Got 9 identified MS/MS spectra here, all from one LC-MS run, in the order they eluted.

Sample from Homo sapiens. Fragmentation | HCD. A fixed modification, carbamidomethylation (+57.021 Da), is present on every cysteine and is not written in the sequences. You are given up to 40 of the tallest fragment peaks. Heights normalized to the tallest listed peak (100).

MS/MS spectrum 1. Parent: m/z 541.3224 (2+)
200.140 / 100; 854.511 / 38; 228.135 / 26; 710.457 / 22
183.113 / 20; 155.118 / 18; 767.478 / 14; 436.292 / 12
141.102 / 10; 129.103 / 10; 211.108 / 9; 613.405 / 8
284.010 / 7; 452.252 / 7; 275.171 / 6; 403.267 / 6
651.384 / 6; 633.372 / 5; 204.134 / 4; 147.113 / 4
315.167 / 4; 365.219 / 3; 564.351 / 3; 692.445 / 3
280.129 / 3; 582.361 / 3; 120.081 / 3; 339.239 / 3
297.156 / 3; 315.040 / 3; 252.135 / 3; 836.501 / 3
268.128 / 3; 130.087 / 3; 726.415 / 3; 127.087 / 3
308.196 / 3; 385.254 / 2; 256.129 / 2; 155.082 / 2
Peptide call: NISGPPLKAGK
Match confidence: 0.99
Modifications: none
Monoisotopic mass: 1080.6291 Da
From protein: Cytosol aminopeptidase (LAP3, P28838)
Peak assignments: 127.087 = GP-CO internal, 129.103 = y1-H2O, 130.087 = y1-NH3, 147.113 = y1, 155.082 = GP internal, 200.140 = a2, 204.134 = y2, 211.108 = b2-NH3, 228.135 = b2, 252.135 = GPP internal, 275.171 = y3, 297.156 = b3-H2O, 308.196 = PPL internal, 315.167 = b3, 339.239 = PLK internal, 365.219 = GPPL internal, 385.254 = y4-H2O, 403.267 = y4, 436.292 = PPLK internal, 564.351 = PPLKAG internal, 613.405 = y6, 710.457 = y7, 767.478 = y8, 836.501 = y9-H2O, 854.511 = y9

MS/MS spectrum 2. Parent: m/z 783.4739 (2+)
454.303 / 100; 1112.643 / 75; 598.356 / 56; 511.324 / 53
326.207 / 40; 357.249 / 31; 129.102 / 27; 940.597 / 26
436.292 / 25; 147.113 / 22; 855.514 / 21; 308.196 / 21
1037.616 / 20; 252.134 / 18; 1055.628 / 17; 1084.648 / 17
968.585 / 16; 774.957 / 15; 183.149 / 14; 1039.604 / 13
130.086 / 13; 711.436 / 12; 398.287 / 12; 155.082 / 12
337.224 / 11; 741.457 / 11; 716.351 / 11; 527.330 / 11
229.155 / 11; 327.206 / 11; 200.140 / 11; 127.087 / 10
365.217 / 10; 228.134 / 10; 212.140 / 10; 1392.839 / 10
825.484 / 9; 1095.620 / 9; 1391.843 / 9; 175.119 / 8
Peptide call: KLRETLNISGPPLK
Match confidence: 0.99
Modifications: none
Monoisotopic mass: 1564.9301 Da
From protein: Cytosol aminopeptidase (LAP3, P28838)
Peak assignments: 127.087 = GP-CO internal, 129.102 = y1-H2O, 130.086 = y1-NH3, 147.113 = y1, 155.082 = GP internal, 200.140 = LN-CO internal, 228.134 = LN internal, 252.134 = GPP internal, 308.196 = PPL internal, 357.249 = y3, 365.217 = GPPL internal, 398.287 = b3, 436.292 = y4-H2O, 454.303 = y4, 511.324 = y5, 527.330 = b4, 598.356 = y6, 711.436 = y7, 741.457 = b6, 774.957 = parent-NH3^2+, 825.484 = y8, 940.597 = a8, 968.585 = b8, 1037.616 = b9-H2O, 1055.628 = b9, 1084.648 = a10, 1095.620 = b10-NH3, 1112.643 = b10

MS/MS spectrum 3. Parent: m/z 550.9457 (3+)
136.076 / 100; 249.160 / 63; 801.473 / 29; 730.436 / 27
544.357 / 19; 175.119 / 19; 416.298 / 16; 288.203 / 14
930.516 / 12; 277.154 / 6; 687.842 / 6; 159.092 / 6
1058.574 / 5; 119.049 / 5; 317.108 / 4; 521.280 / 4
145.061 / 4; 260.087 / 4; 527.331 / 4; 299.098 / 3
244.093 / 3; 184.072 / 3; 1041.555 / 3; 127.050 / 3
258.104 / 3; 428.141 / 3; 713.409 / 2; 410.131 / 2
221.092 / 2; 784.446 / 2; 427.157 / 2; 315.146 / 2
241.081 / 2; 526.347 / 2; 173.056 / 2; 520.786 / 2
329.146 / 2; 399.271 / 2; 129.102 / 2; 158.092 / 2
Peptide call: LYGSGDQEAWQKGVL
Match confidence: 0.90
Modifications: none
Monoisotopic mass: 1649.8049 Da
From protein: Cytosol aminopeptidase (LAP3, P28838)
Peak assignments: 127.050 = GS-H2O internal, 136.076 = imm. Y, 145.061 = GS internal, 159.092 = imm. W, 249.160 = a2, 277.154 = b2, 315.146 = WQ internal, 329.146 = QEA internal, 399.271 = y4-NH3, 416.298 = y4, 520.786 = y9-H2O^2+, 521.280 = y9-NH3^2+, 527.331 = y5-NH3, 544.357 = y5, 687.842 = y13^2+, 713.409 = y6-NH3, 730.436 = y6, 784.446 = y7-NH3, 801.473 = y7, 930.516 = y8, 1041.555 = y9-NH3, 1058.574 = y9

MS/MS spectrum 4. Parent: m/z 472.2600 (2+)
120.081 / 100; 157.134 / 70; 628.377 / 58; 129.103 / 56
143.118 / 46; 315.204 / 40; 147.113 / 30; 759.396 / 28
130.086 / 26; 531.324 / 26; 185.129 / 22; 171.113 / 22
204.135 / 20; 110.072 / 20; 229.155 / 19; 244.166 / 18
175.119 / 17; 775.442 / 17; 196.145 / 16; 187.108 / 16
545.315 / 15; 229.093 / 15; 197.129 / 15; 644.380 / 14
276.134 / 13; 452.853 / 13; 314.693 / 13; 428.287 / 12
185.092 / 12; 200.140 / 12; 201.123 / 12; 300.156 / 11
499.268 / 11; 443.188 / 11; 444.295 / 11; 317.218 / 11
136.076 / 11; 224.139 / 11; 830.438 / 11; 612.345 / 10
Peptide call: LADVNNIGK
Match confidence: 0.90
Modifications: none
Monoisotopic mass: 942.5134 Da
From protein: Cytosol aminopeptidase (LAP3, P28838)
Peak assignments: 129.103 = y1-H2O, 130.086 = y1-NH3, 147.113 = y1, 157.134 = a2, 185.129 = b2, 187.108 = y2-NH3, 204.135 = y2, 300.156 = b3, 317.218 = y3, 443.188 = DVNN internal, 644.380 = y6, 759.396 = y7, 830.438 = y8

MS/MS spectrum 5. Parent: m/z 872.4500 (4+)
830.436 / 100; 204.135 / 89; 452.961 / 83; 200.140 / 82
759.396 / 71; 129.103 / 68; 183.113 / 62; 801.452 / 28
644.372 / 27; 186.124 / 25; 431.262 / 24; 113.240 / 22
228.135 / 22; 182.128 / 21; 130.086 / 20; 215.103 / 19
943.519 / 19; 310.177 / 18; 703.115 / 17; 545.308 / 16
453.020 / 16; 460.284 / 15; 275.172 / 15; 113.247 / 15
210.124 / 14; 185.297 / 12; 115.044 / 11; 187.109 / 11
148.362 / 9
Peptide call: (+42.01)-RVWRMPLFEHYTRQVVDCQLADVNNIGK
Match confidence: 0.90
Modifications: acetylation on the N-terminus
Monoisotopic mass: 3485.7449 Da
From protein: Cytosol aminopeptidase (LAP3, P28838)
Peak assignments: 129.103 = y1-H2O, 130.086 = y1-NH3, 186.124 = y2-H2O, 187.109 = y2-NH3, 204.135 = y2, 431.262 = y4, 545.308 = y5, 644.372 = y6, 759.396 = y7, 830.436 = y8, 943.519 = y9

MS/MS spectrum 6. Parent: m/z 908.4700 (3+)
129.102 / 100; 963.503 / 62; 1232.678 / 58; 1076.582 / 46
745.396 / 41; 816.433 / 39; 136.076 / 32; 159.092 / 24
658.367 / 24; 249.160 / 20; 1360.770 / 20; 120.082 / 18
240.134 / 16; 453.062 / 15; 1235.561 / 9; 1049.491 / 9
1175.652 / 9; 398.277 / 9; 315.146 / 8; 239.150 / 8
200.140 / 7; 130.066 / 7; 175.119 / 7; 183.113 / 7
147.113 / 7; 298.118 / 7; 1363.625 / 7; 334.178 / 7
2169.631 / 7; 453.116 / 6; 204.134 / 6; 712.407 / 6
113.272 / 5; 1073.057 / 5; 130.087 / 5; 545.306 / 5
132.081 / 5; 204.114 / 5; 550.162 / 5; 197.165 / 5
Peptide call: KLYGSGDQEAWQKGVLFASGQNLAR
Match confidence: 0.90
Modifications: none
Monoisotopic mass: 2722.3827 Da
From protein: Cytosol aminopeptidase (LAP3, P28838)
Peak assignments: 120.082 = imm. F, 136.076 = imm. Y, 159.092 = imm. W, 175.119 = y1, 315.146 = WQ internal, 334.178 = LYG internal, 398.277 = KGVL internal, 658.367 = y6, 745.396 = y7, 816.433 = y8, 963.503 = y9, 1049.491 = b10, 1076.582 = y10, 1175.652 = y11, 1232.678 = y12, 1235.561 = b11, 1360.770 = y13, 1363.625 = b12

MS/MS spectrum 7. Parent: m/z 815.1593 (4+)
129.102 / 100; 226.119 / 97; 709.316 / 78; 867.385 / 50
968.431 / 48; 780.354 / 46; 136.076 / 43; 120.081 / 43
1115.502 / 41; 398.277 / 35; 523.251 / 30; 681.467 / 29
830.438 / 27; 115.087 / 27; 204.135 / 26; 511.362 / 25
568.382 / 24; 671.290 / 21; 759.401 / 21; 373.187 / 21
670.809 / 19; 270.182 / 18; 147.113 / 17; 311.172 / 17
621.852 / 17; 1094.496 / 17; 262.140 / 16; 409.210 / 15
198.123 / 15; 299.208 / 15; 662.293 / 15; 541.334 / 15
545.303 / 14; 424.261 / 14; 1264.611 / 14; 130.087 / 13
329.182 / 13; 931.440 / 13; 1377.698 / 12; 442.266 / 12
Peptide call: (+42.01)-TKGLVLGIYSKEKEDDVPQFTSAGENFDK
Match confidence: 0.90
Modifications: acetylation on the N-terminus
Monoisotopic mass: 3256.6140 Da
From protein: Cytosol aminopeptidase (LAP3, P28838)
Peak assignments: 120.081 = imm. F, 129.102 = y1-H2O, 130.087 = y1-NH3, 136.076 = imm. Y, 147.113 = y1, 198.123 = PQ-CO internal, 226.119 = PQ internal, 262.140 = y2, 270.182 = GLV internal, 299.208 = KGL internal, 311.172 = b3-H2O, 329.182 = b3, 373.187 = PQF internal, 398.277 = KGLV internal, 409.210 = y3, 442.266 = b4, 523.251 = y4, 541.334 = b5, 662.293 = y12-NH3^2+, 670.809 = y12^2+, 709.316 = y6, 780.354 = y7, 867.385 = y8, 968.431 = y9, 1115.502 = y10

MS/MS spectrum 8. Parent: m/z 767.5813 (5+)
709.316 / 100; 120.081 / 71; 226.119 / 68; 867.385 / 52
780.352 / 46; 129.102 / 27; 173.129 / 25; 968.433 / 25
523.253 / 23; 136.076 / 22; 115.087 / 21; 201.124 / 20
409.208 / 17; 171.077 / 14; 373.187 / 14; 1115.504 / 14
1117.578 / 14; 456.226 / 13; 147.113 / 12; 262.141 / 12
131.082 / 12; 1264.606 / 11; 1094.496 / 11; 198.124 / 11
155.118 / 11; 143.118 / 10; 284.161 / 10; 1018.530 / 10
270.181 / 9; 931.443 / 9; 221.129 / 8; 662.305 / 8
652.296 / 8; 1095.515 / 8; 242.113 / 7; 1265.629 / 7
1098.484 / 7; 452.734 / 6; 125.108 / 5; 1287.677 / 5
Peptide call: LSTADMTKGLVLGIYSKEKEDDVPQFTSAGENFDK
Match confidence: 0.90
Modifications: none
Monoisotopic mass: 3832.8717 Da
From protein: Cytosol aminopeptidase (LAP3, P28838)
Peak assignments: 120.081 = imm. F, 129.102 = y1-H2O, 136.076 = imm. Y, 147.113 = y1, 173.129 = a2, 198.124 = PQ-CO internal, 201.124 = b2, 226.119 = PQ internal, 262.141 = y2, 270.181 = GLV internal, 284.161 = b3-H2O, 373.187 = PQF internal, 409.208 = y3, 523.253 = y4, 652.296 = y5, 662.305 = y12-NH3^2+, 709.316 = y6, 780.352 = y7, 867.385 = y8, 968.433 = y9, 1018.530 = b10, 1098.484 = y10-NH3, 1115.504 = y10

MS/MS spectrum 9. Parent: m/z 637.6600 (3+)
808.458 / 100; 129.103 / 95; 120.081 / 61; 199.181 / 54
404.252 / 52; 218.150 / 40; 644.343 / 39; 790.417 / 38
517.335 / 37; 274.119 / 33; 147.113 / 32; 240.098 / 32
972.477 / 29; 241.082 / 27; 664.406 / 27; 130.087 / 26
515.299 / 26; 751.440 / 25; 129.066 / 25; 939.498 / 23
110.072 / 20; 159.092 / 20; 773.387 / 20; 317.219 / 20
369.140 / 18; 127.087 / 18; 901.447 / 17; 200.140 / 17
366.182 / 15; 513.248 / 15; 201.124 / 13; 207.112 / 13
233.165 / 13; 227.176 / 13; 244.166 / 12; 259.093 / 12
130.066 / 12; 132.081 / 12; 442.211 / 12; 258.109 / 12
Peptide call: KSWIEEQAMGSFLSVAK
Match confidence: 0.99
Modifications: none
Monoisotopic mass: 1909.9608 Da
From protein: Cytosol aminopeptidase (LAP3, P28838)
Peak assignments: 120.081 = imm. F, 129.103 = y1-H2O, 130.087 = y1-NH3, 147.113 = y1, 159.092 = imm. W, 200.140 = y2-H2O, 201.124 = y2-NH3, 218.150 = y2, 240.098 = EQ-H2O internal, 241.082 = EE-H2O internal, 258.109 = EQ internal, 259.093 = EE internal, 274.119 = SW internal, 317.219 = y3, 404.252 = y4, 515.299 = b4, 517.335 = y5, 644.343 = b5, 664.406 = y6, 751.440 = y7, 773.387 = b6, 808.458 = y8, 901.447 = b7, 939.498 = y9, 972.477 = b8